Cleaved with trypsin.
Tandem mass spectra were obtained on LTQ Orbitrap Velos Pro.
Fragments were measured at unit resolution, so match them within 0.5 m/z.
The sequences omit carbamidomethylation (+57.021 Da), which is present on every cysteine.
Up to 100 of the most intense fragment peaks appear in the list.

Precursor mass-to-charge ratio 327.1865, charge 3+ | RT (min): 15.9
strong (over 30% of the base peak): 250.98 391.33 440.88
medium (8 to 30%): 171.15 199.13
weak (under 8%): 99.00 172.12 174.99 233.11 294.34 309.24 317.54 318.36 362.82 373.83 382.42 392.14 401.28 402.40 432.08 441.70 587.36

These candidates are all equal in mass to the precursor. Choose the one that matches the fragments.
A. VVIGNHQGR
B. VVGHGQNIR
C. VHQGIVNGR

Answer: B
For the b and y ions, the match counts are 4 for A, 8 for B and 3 for C.

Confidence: confident, 99%
Assigned peaks: [(171.15, "a2"), (174.99, "y1"), (199.13, "b2"), (382.42, "y7-18^2"), (391.33, "y7^2"), (440.88, "y8^2")]